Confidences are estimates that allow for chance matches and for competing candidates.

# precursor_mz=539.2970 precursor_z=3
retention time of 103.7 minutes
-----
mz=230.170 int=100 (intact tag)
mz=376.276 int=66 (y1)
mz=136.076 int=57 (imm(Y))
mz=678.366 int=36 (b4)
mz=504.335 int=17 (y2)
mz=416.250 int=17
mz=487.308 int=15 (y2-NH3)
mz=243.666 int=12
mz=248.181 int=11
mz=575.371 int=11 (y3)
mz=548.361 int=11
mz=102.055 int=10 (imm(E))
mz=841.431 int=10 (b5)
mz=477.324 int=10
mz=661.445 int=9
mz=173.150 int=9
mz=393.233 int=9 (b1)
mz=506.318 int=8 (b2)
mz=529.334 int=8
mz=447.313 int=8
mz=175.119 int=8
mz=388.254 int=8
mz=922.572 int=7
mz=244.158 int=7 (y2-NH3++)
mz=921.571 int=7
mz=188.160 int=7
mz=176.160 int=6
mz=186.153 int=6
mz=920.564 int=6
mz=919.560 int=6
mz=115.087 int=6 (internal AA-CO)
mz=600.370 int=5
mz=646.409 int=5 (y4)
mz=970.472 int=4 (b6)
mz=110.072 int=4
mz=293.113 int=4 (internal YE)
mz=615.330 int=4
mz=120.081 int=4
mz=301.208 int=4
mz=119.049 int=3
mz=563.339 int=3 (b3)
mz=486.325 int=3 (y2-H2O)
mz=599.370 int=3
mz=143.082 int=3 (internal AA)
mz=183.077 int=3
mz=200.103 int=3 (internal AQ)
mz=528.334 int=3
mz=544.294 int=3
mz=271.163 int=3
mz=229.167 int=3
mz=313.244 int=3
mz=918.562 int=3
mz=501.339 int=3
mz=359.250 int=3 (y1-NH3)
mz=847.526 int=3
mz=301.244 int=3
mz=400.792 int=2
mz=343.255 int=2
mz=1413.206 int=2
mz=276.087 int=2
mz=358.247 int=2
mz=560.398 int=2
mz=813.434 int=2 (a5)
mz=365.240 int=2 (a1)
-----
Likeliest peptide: (+229.16)-YLGDYEAAQK(+229.16) (99%)
Modified residues: a TMT 6/10/11-plex tag on the N-terminus and a TMT 6/10/11-plex tag on K10
Theoretical neutral mass: 1614.8659 Da
Intensity explained: 63%
Protein match: Hsp70-interacting protein N-terminal domain-containing protein (EMIHUDRAFT_447541, R1G853)
Position in protein: 216-225
Taxon: Emiliania huxleyi
Observed mass: 1614.869 Da
Residues whose order the peaks leave open: none

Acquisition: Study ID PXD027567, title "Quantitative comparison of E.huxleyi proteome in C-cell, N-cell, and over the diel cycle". Organism(s): Emiliania huxleyi. Enzyme used for proteolysis: trypsin. Mass spectrometer: Q Exactive HF. Fragmentation method: HCD.